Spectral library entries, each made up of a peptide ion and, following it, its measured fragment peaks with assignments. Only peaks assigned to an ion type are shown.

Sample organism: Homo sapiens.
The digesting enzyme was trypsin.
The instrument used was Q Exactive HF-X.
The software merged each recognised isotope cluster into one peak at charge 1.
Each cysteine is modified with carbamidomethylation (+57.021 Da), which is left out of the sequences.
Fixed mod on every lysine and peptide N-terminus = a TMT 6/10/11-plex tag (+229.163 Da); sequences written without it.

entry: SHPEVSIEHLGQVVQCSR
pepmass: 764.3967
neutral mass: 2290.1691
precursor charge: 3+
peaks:
110.071[0.790] immonium H,
175.119[0.088] y1,
199.108[0.027] internal-PE-CO,
223.155[0.077] internal-HL-CO,
227.102[0.039] internal-PE,
230.170[0.251] cleaved tag,
251.150[0.074] internal-HL,
262.151[0.033] y2,
267.109[0.080] y4-NH3 2+,
317.202[0.082] b1,
326.171[0.027] internal-PEV,
380.192[0.054] internal-IEH,
405.154[0.040] y3-NH3,
413.203[0.029] internal-PEVS,
422.182[0.034] y3,
426.266[0.068] a2,
436.251[0.026] b2-H2O,
454.261[0.427] b2,
490.275[0.026] b7 2+,
533.214[0.029] y4-NH3,
550.239[0.071] y4,
649.309[0.152] y5,
652.361[0.130] a4,
679.867[0.039] b10 2+,
680.357[0.384] b4,
708.378[0.043] b11 2+,
748.375[0.120] y6,
751.426[0.026] a5,
758.399[0.026] precursor-H2O 3+,
779.425[0.343] b5,
848.447[0.519] b6-H2O,
866.457[0.448] b6,
876.435[0.122] y7,
916.432[0.065] y8-NH3,
933.457[1.000] y8,
951.544[0.071] a7,
961.530[0.212] b7-H2O,
979.540[0.106] b7,
1046.542[0.527] y9,
1080.594[0.031] a8,
1108.584[0.880] b8,
1183.599[0.385] y10,
1217.648[0.123] a9,
1245.644[0.294] b9,
1312.643[0.098] y11,
1512.750[0.028] y13,
1543.806[0.049] b12,
1837.917[0.043] y16
Conf.: 99%

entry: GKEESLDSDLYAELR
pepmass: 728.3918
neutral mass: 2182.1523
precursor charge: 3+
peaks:
102.055[0.043] immonium E,
136.076[0.181] immonium Y,
158.092[0.057] y1-NH3,
175.119[0.308] y1,
230.170[0.445] cleaved tag,
271.177[0.055] y2-NH3,
288.203[0.312] y2,
651.348[0.053] y5,
764.431[0.216] y6,
773.494[0.051] b3,
874.540[0.045] a4,
902.535[0.087] b4,
961.573[0.055] a5,
966.489[0.167] y8,
989.569[0.093] b5,
1074.657[0.060] a6,
1081.517[0.051] y9,
1102.651[0.041] b6,
1217.679[0.310] b7,
1281.629[0.048] y11,
1401.730[0.039] b9-H2O,
1419.740[0.701] b9,
1532.823[0.279] b10,
1695.887[0.122] b11,
1766.926[0.074] b12,
1895.969[0.098] b13,
2183.164[1.000] precursor
Conf.: 99%

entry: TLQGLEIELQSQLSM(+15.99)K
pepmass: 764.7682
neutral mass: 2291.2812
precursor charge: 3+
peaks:
101.071[0.080] immonium Q,
102.055[0.147] immonium E,
171.113[0.030] internal-GL,
183.113[0.033] internal-LS-H2O,
198.087[0.046] internal-QS-H2O,
201.123[0.039] internal-LS,
215.139[0.092] internal-LE-CO,
216.098[0.118] internal-QS,
225.123[0.084] internal-LE-H2O,
230.170[0.362] cleaved tag,
242.150[0.098] internal-LQ,
243.134[0.135] internal-LE,
300.155[0.032] internal-GLE,
329.181[0.048] internal-LQS,
331.218[0.045] b1,
376.275[0.366] y1,
444.302[0.065] b2,
459.313[0.165] y2-CH4SO,
523.311[0.133] y2,
546.345[0.398] y3-CH4SO,
572.361[0.154] b3,
610.344[0.274] y3,
629.382[0.365] b4,
659.430[0.201] y4-CH4SO,
714.470[0.069] a5,
723.427[0.133] y4,
742.467[0.363] b5,
787.488[0.034] y5-CH4SO,
843.514[0.073] a6,
871.509[1.000] b6,
874.522[0.151] y6-CH4SO,
938.516[0.073] y6,
984.596[0.284] b7,
1002.579[0.061] y7-CH4SO,
1113.636[0.504] b8,
1226.719[0.081] b9
Conf.: 85%
Also possible: TIQGLEIELQSQLSM(+15.99)K (confidence 15%)

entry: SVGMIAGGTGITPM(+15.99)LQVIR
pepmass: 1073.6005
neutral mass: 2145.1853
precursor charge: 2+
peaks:
175.119[0.160] y1,
230.170[1.000] cleaved tag,
289.207[0.041] a1,
317.202[0.239] b1,
388.275[0.096] a2,
416.271[0.150] b2,
473.292[0.201] b3,
576.338[0.124] a4,
604.333[0.412] b4,
689.421[0.076] a5,
717.417[0.199] b5,
788.455[0.132] b6,
808.504[0.104] y7-CH4SO,
845.475[0.044] b7,
902.497[0.055] b8,
909.549[0.035] y8-CH4SO,
1060.565[0.076] b10,
1079.656[0.058] y10-CH4SO,
1173.650[0.087] b11,
1180.707[0.033] y11-CH4SO,
1274.694[0.134] b12,
1294.744[0.200] y13-CH4SO,
1365.784[0.265] y14-CH4SO,
1478.863[0.123] y15-CH4SO,
1666.930[0.144] y17-CH4SO,
1765.988[0.058] y18-CH4SO
Conf.: 99%